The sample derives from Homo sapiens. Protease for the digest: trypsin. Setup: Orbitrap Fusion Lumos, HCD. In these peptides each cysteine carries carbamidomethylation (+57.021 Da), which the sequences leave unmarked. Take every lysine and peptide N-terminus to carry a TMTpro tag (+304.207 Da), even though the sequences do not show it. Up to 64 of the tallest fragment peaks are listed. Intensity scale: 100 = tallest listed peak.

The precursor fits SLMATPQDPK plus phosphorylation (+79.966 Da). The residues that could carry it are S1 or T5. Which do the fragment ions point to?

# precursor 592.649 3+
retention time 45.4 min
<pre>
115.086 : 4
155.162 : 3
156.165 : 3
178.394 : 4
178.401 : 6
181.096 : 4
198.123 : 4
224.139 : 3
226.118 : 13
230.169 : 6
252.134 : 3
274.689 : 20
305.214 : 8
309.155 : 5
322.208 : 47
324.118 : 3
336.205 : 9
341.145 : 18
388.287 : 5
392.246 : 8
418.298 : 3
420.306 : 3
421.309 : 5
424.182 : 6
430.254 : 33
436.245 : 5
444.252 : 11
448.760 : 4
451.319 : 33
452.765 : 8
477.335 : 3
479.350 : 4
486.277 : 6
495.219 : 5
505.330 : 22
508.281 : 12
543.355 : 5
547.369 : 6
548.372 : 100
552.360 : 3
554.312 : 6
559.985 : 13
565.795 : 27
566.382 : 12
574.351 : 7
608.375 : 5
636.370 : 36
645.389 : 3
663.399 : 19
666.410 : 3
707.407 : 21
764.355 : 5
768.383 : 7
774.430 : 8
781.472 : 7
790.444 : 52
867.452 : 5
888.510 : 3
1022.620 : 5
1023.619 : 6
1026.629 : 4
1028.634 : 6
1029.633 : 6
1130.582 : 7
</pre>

The evidence from b2 at 505.330, b3 at 636.370 and b4 at 707.407 fits T5 and not S1. Modified at T5: SLMAT[+79.9663]PQDPK.

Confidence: 99%
Annotation: 548.372 -> y2; 790.444 -> b5-H3PO4; 636.370 -> b3; 451.319 -> y1; 505.330 -> b2; 707.407 -> b4; 274.689 -> y2 2+; 663.399 -> y3; 341.145 -> int(PQD); 559.985 -> precursor-H3PO4 3+; 226.118 -> int(PQ); 392.246 -> b1; 305.214 -> cleaved tag; 774.430 -> y4-NH3; 1130.582 -> b8-H3PO4; 486.277 -> y6-H3PO4 2+; 608.375 -> a3; 436.245 -> y5-NH3 2+; 198.123 -> int(PQ-CO); 645.389 -> y3-H2O; 888.510 -> y5; 477.335 -> a2